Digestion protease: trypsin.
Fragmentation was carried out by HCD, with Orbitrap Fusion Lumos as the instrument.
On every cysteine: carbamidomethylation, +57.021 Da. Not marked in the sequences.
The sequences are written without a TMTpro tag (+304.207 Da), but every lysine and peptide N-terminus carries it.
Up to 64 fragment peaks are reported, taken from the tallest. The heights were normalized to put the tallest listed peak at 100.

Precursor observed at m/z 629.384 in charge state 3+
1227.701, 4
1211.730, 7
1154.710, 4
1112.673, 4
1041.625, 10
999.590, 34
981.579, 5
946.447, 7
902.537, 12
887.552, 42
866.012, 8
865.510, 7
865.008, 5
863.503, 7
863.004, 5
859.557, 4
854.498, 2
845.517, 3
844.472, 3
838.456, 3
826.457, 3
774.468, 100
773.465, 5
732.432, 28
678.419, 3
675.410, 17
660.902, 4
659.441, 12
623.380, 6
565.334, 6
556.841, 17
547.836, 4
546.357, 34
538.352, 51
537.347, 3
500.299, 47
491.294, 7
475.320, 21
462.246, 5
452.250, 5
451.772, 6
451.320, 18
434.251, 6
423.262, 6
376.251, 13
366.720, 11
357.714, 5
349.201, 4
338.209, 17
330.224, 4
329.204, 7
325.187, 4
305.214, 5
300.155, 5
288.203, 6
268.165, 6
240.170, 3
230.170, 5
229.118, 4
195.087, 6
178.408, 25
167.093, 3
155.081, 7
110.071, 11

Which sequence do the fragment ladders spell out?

The precursor ion (m/z 629.384, charge 3+) has a neutral mass of 1885.130 Da.

y series | from C-terminus | start H2O + H+ (19.018):
y1 451.320: +432.302 = K(+304.21)
y2 538.352: +87.032 = S
y3 675.410: +137.058 = H
y4 732.432: +57.022 = G
y5 845.517: +113.085 = L/I
y6 902.537: +57.020 = G
y7 999.590: +97.053 = P
y8 1112.673: +113.083 = L/I
y9 1227.701: +115.028 = D
Step from the final y ion to the whole peptide (MH+): 658.44 = an unread stretch

The b series goes from the N-terminus, and its starting value is a proton (1.007):
b1 376.251: +375.244 = A with the terminal +304.21
b2 475.320: +99.069 = V
b3 546.357: +71.037 = A
b4 659.441: +113.084 = L/I
b5 774.468: +115.027 = D
b6 887.552: +113.084 = L/I
b8 1041.625: +154.073 = a gap that could be G + P
b9 1154.710: +113.085 = L/I
b10 1211.730: +57.020 = G
Spacing between the final b ion and MH+ minus water: 656.40 = an unread stretch

Peptide match AVAIDLPGLGHSK; calc. mass 1885.128 Da. These steps cannot tell L from I.

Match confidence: near certain
Annotated peaks: 774.468 (b5+), 538.352 (y2+), 500.299 (y7++), 887.552 (b6+), 546.357 (b3+), 999.590 (y7+), 732.432 (y4+), 475.320 (b2+), 451.320 (y1+), 556.841 (y8++), 338.209 (y3++), 675.410 (y3+), 376.251 (b1+), 659.441 (b4+), 902.537 (y6+), 110.071 (imm(H)), 366.720 (y4++), 1041.625 (b8+), 491.294 (y7-H2O++), 155.081 (int(PG)), 1211.730 (b10+), 329.204 (y3-H2O++), 623.380 (prec-H2O+++), 423.262 (y5++), 268.165 (int(LPG)), 451.772 (y6++), 195.087 (int(GH)), 357.714 (y4-H2O++), 462.246 (int(PGLGH)), 981.579 (y7-H2O+), 305.214 (whole tag), 300.155 (int(AID)), 859.557 (a6+), 1227.701 (y9+), 325.187 (int(PGLG)), 229.118 (int(ID)), 1154.710 (b9+), 1112.673 (y8+), 547.836 (y8-H2O++), 167.093 (int(GH-CO)), 845.517 (y5+)